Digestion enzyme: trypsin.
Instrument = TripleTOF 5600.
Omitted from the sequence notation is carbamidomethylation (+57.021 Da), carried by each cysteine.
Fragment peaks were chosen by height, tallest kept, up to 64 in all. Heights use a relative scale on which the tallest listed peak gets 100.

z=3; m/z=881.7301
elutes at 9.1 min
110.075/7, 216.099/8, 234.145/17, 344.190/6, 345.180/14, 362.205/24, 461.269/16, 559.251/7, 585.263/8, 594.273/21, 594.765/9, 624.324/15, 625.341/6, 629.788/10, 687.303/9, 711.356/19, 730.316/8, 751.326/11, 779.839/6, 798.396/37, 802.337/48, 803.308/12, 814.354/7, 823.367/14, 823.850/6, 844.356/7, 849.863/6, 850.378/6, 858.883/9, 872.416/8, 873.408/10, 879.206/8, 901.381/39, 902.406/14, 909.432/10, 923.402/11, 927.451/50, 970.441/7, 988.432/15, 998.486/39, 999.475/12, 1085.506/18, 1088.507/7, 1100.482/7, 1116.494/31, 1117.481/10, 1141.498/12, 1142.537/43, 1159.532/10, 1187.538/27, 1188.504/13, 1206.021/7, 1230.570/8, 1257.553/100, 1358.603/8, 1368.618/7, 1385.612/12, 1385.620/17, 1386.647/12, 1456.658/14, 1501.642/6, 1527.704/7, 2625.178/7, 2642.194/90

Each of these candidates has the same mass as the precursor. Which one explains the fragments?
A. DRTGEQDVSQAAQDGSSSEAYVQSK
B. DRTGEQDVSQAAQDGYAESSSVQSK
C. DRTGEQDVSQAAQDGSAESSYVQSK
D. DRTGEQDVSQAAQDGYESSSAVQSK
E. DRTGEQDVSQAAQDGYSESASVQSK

C fits best.

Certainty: 99%
Peak identities:
m/z 216.099: SQ internal
m/z 234.145: y_2
m/z 344.190: y_3-H2O
m/z 345.180: y_3-NH3
m/z 362.205: y_3
m/z 461.269: y_4
m/z 559.251: b_5
m/z 585.263: b_11-H2O^2
m/z 594.273: b_11^2
m/z 624.324: y_5
m/z 629.788: b_12^2
m/z 687.303: b_6
m/z 711.356: y_6
m/z 751.326: b_14^2
m/z 779.839: b_15^2
m/z 798.396: y_7
m/z 802.337: b_7
m/z 814.354: b_16-H2O^2
m/z 823.367: b_16^2
m/z 849.863: b_17-H2O^2
m/z 850.378: b_17-NH3^2
m/z 858.883: b_17^2
m/z 909.432: y_8-H2O
m/z 923.402: b_18^2
m/z 927.451: y_8
m/z 970.441: b_9-H2O
m/z 988.432: b_9
m/z 998.486: y_9
m/z 1085.506: y_10
m/z 1088.507: a_10
m/z 1116.494: b_10
m/z 1141.498: b_22^2
m/z 1142.537: y_11
m/z 1159.532: a_11
m/z 1187.538: b_11
m/z 1257.553: y_12
m/z 1368.618: b_13-H2O
m/z 1385.620: y_13
m/z 1386.647: b_13
m/z 1456.658: y_14
m/z 1501.642: b_14
m/z 1527.704: y_15